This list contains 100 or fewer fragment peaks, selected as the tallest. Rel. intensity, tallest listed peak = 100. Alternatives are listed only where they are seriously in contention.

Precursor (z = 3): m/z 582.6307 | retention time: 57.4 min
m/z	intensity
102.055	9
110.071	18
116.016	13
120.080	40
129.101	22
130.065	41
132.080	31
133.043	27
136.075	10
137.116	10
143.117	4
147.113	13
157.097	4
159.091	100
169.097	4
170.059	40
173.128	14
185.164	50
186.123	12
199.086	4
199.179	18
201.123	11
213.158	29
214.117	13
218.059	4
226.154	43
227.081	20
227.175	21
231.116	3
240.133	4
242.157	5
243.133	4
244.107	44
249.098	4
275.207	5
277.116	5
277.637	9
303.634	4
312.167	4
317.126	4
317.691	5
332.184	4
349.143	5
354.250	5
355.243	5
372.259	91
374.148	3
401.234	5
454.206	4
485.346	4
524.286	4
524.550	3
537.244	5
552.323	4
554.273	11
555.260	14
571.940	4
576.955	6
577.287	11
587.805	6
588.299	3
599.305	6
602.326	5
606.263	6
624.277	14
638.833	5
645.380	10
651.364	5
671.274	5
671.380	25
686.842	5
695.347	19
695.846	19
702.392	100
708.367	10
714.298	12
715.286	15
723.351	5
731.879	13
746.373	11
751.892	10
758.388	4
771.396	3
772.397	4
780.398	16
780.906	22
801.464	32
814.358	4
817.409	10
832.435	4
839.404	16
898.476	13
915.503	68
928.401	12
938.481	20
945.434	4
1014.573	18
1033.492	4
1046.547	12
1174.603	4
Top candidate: WGLGGTC[Carbamidomethyl]VNVGC[Carbamidomethyl]IPKK
Match confidence: secure
Formula: C76H124N22O21S2; Calculated monoisotopic mass: 1744.8753 Da; Share of listed intensity explained: 53%; Backbone bonds with an ion: 13 of 15; Neutral mass: 1744.870 Da; Order taken from the database: G4-T6
Labelled peaks: 129.101 is y1-H2O, 133.043 is immonium C(cam), 147.113 is y1, 157.097 is int(VG), 159.091 is immonium W, 186.123 is int(VN-CO), 214.117 is int(VN), 218.059 is int(GC[Carbamidomethyl]), 226.154 is int(PK), 244.107 is b2, 275.207 is y2, 317.126 is int(VGC[Carbamidomethyl]), 354.250 is y3-H2O, 372.259 is y3, 374.148 is int(C[Carbamidomethyl]VN), 401.234 is y7²⁺, 485.346 is y4, 554.273 is b6-H2O, 576.955 is prec-NH3³⁺, 577.287 is prec-NH3³⁺ isotope, 587.805 is y10²⁺, 645.380 is y5, 686.842 is y13-NH3²⁺, 695.347 is y13²⁺, 695.846 is y13²⁺ isotope, 702.392 is y6, 714.298 is b7-H2O, 751.892 is y14²⁺, 771.396 is y15-H2O²⁺, 780.398 is y15²⁺, 780.906 is y15²⁺ isotope, 801.464 is y7, 898.476 is y8-NH3, 915.503 is y8, 928.401 is b9-NH3, 1014.573 is y9, 1174.603 is y10

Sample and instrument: Sample species: Homo sapiens. Sample conditions: extract: whole proteome; method: triplex SILAC (light/medium/heavy), basic reversed-phase fractionation, Q Exactive; silac mix: light lenalidomide 1 uM, medium lenalidomide 10 uM, heavy DMSO; fraction: 17. The protease here was trypsin. MS/MS fragmentation: HCD.